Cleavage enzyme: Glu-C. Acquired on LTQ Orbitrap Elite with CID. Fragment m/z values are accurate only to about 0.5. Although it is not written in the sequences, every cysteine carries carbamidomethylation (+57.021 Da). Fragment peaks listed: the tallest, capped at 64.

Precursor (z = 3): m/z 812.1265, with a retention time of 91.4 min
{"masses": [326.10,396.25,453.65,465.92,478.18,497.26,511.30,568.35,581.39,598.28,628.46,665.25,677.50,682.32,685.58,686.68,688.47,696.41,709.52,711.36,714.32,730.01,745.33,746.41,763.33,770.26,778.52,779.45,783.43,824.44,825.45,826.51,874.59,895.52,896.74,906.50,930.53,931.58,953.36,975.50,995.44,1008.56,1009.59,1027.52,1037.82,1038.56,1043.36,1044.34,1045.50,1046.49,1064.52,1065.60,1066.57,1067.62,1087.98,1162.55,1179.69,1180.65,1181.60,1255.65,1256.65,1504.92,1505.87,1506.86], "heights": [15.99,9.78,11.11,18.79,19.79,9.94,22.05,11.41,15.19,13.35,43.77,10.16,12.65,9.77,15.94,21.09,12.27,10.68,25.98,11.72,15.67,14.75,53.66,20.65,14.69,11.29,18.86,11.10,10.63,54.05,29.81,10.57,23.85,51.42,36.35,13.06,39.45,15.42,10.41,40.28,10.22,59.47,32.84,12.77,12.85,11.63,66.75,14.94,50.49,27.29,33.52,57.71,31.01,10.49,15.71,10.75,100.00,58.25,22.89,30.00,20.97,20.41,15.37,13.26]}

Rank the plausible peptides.
ALLGRVVDALGNPIDGKGPIKTTE
Reliability: 99%

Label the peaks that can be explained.
478.18 [y4], 688.47 [y6], 745.33 [y7], 930.53 [y9], 465.92 [y9 2+], 1045.50 [y10], 1255.65 [y12], 628.46 [y12 2+], 685.58 [y13 2+], 714.32 [y14 2+], 770.26 [y15 2+], 511.30 [b5], 709.52 [b7], 824.44 [b8], 895.52 [b9], 1008.56 [b10], 1065.60 [b11], 1179.69 [b12], 1504.92 [b15], 1043.36 [b21 2+], 763.33 [b23 3+], 1027.52 [y10-H2O], 581.39 [b12-H2O 2+], 746.41 [y7 M+1], 825.45 [b8 M+1], 931.58 [y9 M+1], 1009.59 [b10 M+1], 1046.49 [y10 M+1], 1066.57 [b11 M+1], 1180.65 [b12 M+1], 1256.65 [y12 M+1], 1505.87 [b15 M+1]